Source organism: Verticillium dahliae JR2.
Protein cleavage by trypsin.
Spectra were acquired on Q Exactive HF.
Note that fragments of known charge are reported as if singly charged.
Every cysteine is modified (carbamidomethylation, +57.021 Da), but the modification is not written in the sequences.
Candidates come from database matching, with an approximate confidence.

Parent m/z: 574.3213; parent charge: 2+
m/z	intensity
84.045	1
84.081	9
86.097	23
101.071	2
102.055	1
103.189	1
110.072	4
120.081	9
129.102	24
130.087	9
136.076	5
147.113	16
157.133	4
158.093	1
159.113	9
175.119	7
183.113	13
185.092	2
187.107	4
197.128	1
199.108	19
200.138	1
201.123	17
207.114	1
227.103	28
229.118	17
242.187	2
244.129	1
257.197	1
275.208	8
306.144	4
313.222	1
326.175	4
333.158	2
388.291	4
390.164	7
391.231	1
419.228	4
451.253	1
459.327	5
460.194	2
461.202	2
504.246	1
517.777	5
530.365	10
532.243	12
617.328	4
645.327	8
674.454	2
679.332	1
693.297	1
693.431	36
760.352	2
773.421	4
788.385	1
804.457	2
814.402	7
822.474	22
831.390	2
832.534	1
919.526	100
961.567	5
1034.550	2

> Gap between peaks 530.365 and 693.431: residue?
The step is 163.066; tyrosine (Y) has residue mass 163.063 and matches it.

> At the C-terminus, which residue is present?
Lysine, i.e. K.

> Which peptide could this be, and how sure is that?
- LDPEYAALKK (0.99)

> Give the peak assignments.
919.53,y(8)
693.43,y(6)
227.10,int PE
129.10,y(1)-H2O
86.10,imm L/I
822.47,y(7)
199.11,int PE-CO
201.12,a(2)
229.12,b(2)
147.11,y(1)
532.24,int PEYAA
530.37,y(5)
84.08,imm K-NH3
130.09,y(1)-NH3
275.21,y(2)
645.33,int PEYAAL
390.16,int PEY
136.08,imm Y
517.78,y(9)++
459.33,y(4)
388.29,y(3)
306.14,int YAA
326.18,b(3)
419.23,int YAAL
242.19,int LK
1034.55,y(9)
461.20,int PEYA
804.46,y(7)-H2O
760.35,b(7)
84.05,imm E-H2O
257.20,y(2)-H2O
102.06,imm E
313.22,int ALK

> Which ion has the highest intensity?
m/z 919.526 is labelled y(8), which refers to the last 8 residues (PEYAALKK), charge 1+.

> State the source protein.
Biotin carboxylase (BJF96_g3229, A0AA44WMY0), residues 2082 to 2091 (other genes whose proteins hold it: 1).